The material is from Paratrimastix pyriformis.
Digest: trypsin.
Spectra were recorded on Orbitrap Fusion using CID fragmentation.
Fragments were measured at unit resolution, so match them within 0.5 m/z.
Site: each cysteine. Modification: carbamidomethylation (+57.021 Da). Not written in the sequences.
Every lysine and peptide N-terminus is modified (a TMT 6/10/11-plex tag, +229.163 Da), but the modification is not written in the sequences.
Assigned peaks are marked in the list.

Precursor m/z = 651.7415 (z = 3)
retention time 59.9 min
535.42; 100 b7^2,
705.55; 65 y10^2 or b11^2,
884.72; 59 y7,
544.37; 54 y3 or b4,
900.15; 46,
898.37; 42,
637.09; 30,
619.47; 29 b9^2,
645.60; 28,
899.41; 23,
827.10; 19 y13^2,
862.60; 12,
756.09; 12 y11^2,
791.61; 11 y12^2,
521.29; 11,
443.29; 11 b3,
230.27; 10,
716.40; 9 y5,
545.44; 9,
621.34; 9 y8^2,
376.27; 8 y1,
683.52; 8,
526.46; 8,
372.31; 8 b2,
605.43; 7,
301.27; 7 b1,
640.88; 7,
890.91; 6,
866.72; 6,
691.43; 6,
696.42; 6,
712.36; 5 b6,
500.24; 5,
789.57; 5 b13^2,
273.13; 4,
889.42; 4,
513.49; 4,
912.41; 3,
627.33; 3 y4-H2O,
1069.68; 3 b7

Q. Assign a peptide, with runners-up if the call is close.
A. AAATPAKPAATPAK, 99%

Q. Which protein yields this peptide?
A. Centromere/microtubule-binding protein cbf5 (PAPYR_3224, A0ABQ8UN45), residues 465 to 478.